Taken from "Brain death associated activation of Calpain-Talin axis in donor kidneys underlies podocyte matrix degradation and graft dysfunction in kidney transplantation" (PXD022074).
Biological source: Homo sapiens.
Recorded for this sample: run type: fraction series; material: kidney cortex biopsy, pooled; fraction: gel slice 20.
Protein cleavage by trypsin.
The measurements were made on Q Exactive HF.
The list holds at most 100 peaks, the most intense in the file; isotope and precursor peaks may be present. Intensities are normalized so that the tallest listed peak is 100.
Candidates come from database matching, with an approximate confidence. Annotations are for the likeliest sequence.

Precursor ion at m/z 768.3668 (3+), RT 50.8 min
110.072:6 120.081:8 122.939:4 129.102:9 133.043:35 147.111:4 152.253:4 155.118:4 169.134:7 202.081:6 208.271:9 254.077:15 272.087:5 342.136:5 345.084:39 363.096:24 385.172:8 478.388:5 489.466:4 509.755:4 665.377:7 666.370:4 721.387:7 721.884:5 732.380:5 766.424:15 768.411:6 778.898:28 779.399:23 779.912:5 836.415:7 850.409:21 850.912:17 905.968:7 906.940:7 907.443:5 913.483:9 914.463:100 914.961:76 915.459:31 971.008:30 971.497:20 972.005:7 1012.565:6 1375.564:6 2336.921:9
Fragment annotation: 147.111: y1, 665.377: y5, 766.424: y6, 913.483: y7, 1012.565: y8, 721.387: y11++, 778.898: y12++, 836.415: y13++, 914.463: y15++, 971.008: y16++, 363.096: b3, 129.102: y1-H2O, 345.084: b3-H2O, 120.081: immonium F, 133.043: immonium C(cam), 721.884: y11++ isotope, 779.399: y12++ isotope, 914.961: y15++ isotope, 915.459: y15++ 2nd isotope
Candidate sequences:
1) DSC(+57.02)IGVDDRSWVFTYAQRK | 0.99
Mass error: -0.6 ppm | Bonds covered: 10 of 18 | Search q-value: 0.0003 | Measured neutral mass: 2302.079 Da | Order not fixed by the main ion series: D1-C3, G5-V6, R9-W11, Y15-R18